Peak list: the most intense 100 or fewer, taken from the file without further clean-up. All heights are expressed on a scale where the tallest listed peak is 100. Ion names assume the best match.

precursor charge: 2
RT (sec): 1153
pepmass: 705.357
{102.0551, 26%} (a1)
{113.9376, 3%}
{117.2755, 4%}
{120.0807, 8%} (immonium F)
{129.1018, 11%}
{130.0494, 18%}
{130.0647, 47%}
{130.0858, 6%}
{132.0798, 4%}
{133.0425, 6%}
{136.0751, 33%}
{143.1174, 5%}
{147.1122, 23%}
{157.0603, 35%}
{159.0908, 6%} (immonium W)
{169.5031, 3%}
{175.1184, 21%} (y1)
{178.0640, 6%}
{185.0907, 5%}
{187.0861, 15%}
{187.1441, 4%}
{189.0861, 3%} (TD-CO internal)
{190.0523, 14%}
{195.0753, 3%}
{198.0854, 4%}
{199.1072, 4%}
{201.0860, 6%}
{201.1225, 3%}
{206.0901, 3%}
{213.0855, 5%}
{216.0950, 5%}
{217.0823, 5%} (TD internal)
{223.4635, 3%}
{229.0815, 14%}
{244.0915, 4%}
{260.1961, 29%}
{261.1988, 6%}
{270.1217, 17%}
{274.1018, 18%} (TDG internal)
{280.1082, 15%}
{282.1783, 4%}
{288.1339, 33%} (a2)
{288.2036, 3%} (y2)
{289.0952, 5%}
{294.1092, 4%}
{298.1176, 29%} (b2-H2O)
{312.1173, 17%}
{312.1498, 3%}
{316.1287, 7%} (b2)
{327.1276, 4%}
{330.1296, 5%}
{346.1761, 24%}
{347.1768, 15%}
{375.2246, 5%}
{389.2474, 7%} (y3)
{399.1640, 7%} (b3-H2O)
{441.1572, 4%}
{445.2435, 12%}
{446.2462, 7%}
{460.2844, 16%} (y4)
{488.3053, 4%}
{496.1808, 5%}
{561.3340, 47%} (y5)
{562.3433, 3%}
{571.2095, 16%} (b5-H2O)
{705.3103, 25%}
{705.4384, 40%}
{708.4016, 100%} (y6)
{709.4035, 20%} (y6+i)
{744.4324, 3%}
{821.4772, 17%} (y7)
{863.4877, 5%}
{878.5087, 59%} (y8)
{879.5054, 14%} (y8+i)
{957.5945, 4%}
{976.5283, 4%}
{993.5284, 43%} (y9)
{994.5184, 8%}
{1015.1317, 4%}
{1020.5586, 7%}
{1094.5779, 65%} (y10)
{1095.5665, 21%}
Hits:
#1 EWTDGLFTATLR (99%)
Mods: none | Chemical formula: C64H96N16O20 | Theoretical neutral mass: 1408.6987 Da | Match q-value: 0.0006 | Source protein: Dynein heavy chain, cytoplasmic (dhcA, P34036) | Protein positions: 2326-2337 | Observed mass: 1408.699 Da | Order taken from the database: E1-W2

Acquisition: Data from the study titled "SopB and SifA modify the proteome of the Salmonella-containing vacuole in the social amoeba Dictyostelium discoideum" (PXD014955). The study covers Dictyostelium discoideum and Salmonella enterica subsp. enterica serovar Typhimurium str. 14028S. Recorded for this sample: fraction: gel slice 1. Protease for the digest: trypsin. Note that the data were acquired on Q Exactive with HCD fragmentation.